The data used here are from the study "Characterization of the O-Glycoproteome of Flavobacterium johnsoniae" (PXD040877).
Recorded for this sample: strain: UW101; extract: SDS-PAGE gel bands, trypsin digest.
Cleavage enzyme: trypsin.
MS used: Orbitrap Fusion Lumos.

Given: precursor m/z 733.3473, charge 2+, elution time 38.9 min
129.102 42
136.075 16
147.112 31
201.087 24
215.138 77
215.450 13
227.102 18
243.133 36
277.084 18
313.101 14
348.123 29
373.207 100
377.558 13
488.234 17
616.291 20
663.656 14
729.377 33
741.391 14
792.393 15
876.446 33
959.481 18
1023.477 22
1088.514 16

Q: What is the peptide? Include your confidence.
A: ELAEM[Oxidation]FLQDPEK (99%)

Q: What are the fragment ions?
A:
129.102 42 y1-H2O
136.075 16 unassigned
147.112 31 y1
201.087 24 internal AE
215.138 77 a2
215.450 13 unassigned
227.102 18 internal PE
243.133 36 b2
277.084 18 internal EM[Oxidation]
313.101 14 unassigned
348.123 29 internal AEM[Oxidation]
373.207 100 y3
377.558 13 unassigned
488.234 17 y4
616.291 20 y5
663.656 14 unassigned
729.377 33 y6
741.391 14 unassigned
792.393 15 unassigned
876.446 33 y7
959.481 18 y8-CH4SO
1023.477 22 y8
1088.514 16 unassigned

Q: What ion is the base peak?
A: For m/z 373.207, the assignment is y3: the last 3 residues (PEK), charge 1+.